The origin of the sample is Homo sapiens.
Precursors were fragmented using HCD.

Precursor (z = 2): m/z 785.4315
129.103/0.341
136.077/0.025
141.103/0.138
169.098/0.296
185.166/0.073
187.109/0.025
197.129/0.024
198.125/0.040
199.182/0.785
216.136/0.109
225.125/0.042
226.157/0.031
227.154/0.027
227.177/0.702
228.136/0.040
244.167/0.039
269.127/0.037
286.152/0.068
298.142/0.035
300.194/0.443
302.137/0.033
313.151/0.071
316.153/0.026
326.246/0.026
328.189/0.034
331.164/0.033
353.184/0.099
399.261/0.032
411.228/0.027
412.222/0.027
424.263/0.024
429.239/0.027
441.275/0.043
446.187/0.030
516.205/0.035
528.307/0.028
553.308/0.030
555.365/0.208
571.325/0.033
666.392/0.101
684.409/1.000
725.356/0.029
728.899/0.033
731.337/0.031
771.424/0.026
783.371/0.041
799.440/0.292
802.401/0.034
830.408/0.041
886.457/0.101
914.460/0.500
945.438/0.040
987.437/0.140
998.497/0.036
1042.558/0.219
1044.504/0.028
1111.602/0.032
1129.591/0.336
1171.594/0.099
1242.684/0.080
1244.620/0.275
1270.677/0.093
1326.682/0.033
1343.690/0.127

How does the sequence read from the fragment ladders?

The neutral mass of the precursor (m/z 785.4315, 2+) is 1568.848 Da.

Reading from the C-terminal end, the y series starts at water plus a proton (19.018):
y ion 300.194: +281.176 = a gap of unknown composition
y ion 399.261: +99.067 = V
y ion 555.365: +156.104 = R
y ion 684.409: +129.044 = E
y ion 799.440: +115.031 = D
y ion 914.460: +115.020 = D
y ion 1042.558: +128.098 = K
y ion 1129.591: +87.033 = S
y ion 1244.620: +115.029 = D
y ion 1343.690: +99.070 = V
MH+ exceeds the last y ion by 226.17, corresponding to a gap consistent with L/I + L/I

b ladder, starting at 1.007 for a proton, read from the N-terminus:
b2 227.177: +226.170 = a gap consistent with L/I + L/I
b3 326.246: +99.069 = V
b4 441.275: +115.029 = D
b5 528.307: +87.032 = S
b7 771.424: +243.117 = a gap (could be D + K, or G + W, or R + S, in either order)
b8 886.457: +115.033 = D
b10 1171.594: +285.137 = a gap (could be E + R, or V + W, in either order)
b11 1270.677: +99.083 = V
From the last b ion to the whole peptide (MH+, less water): 281.17 = a gap of unknown composition

So far the sequence reads [gap 226.170]VDSKDDERV[gap 281.176], with masses in place of the unread parts.

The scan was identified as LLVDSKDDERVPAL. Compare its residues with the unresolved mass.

226.170: LL, 226.168 by calculation
281.176: PAL, 281.174 by calculation
The peptide's calculated mass is 1568.841 Da.

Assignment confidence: 99%
Peak labels: 684.41 [y6] | 199.18 [a2] | 227.18 [b2] | 914.46 [y8] | 300.19 [y3] | 1129.59 [y10] | 169.10 [int PA] | 799.44 [y7] | 1244.62 [y11] | 1042.56 [y9] | 555.37 [y5] | 141.10 [int PA-CO] | 1343.69 [y12] | 216.14 [int SK] | 666.39 [y6-H2O] | 886.46 [b8] | 1171.59 [b10] | 1270.68 [b11] | 1242.68 [a11] | 313.15 [int DSK-H2O] | 286.15 [int ER] | 441.28 [b4] | 198.13 [int SK-H2O] | 516.21 [int DDER] | 328.19 [int LVD] | 302.14 [int VDS] | 331.16 [int DSK] | 399.26 [y4] | 528.31 [b5] | 771.42 [b7] | 326.25 [b3] | 197.13 [int VP]